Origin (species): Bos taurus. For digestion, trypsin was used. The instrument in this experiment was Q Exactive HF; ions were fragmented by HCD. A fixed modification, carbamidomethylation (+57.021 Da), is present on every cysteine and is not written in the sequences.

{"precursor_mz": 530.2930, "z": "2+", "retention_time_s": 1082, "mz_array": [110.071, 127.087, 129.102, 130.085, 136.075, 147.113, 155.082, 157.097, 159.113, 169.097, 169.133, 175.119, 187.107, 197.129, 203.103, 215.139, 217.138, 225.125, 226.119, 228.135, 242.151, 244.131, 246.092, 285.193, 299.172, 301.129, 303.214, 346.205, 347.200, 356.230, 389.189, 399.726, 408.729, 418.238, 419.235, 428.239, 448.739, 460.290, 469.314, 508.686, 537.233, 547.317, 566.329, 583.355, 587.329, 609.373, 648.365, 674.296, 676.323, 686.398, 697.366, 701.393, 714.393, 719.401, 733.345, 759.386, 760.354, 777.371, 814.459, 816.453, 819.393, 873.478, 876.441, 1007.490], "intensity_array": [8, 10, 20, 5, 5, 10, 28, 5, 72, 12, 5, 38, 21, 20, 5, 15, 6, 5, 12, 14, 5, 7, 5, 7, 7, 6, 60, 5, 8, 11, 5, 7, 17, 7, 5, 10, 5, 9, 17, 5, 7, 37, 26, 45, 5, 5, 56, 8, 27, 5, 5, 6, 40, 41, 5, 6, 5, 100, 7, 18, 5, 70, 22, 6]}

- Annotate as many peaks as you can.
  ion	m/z
y1	175.119
y3	347.200
y4	460.290
y5	547.317
y6	648.365
y7	719.401
y8	816.453
y8++	408.729
y9	873.478
b2	187.107
b3	244.131
y7-H2O	701.393
y8-H2O++	399.726
y9-H2O++	428.239
b2-H2O	169.097
b3-H2O	226.119
a2	159.113
internal-GP-CO	127.087
internal-VG-CO	129.102
internal-GP	155.082
internal-VG	157.097
internal-LT-H2O	197.129
internal-LT	215.139

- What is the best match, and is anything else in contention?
  SVGPATSLTAR - 99%
Probably co-isolated: KGVAINMVTEEDKR/3 at m/z 530.62, with b3 285.193, y2 303.214, b4 356.230, y3 418.238, b5 469.314, b6 583.355, y5 676.323, b7 714.393, y6 777.371, y7 876.441